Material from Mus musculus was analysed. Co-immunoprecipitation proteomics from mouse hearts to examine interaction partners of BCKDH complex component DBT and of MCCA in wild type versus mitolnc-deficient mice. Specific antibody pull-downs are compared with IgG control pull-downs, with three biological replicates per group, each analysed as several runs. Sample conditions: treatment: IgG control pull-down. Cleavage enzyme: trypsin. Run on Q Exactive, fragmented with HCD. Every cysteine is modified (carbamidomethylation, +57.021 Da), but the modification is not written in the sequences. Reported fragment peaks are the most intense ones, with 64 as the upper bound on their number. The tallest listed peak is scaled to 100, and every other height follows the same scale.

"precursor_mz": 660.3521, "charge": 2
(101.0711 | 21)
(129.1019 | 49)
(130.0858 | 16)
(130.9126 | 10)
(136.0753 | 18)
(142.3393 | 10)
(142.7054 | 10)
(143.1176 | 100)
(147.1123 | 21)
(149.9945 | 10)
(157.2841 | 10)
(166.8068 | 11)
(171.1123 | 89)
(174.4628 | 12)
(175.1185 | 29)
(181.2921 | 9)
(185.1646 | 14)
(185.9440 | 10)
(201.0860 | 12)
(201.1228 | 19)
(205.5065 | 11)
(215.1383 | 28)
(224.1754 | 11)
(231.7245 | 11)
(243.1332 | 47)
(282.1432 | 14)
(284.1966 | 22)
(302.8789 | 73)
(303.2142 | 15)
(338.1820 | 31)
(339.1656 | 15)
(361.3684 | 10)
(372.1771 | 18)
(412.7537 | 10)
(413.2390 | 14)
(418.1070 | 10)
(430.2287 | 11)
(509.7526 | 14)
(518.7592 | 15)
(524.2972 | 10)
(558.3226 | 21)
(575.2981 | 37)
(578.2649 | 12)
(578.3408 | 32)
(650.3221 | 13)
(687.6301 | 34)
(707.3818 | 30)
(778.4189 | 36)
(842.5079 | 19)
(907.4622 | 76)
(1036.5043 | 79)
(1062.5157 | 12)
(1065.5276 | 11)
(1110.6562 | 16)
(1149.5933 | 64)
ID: AVLEEAEFQRK (99%)
Chemical formula: C58H94N16O19; Theoretical neutral mass: 1318.6881 Da; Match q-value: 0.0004; Taxon: Mus musculus; Neutral mass: 1318.690 Da; Residues whose order the peaks leave open: A1-V2, F8-Q9
Fragment annotation: 143.1176 (a2), 171.1123 (b2), 1036.5043 (y8), 907.4622 (y7), 1149.5933 (y9), 129.1019 (y1-H2O), 243.1332 (internal-LE), 575.2981 (y9²⁺), 778.4189 (y6), 578.3408 (y4), 707.3818 (y5), 215.1383 (internal-LE-CO), 284.1966 (b3), 101.0711 (imm. Q), 147.1123 (y1), 372.1771 (internal-LEE), 130.0858 (y1-NH3), 518.7592 (y8²⁺), 303.2142 (y2), 413.2390 (b4), 509.7526 (y8-H2O²⁺), 201.0860 (internal-EA)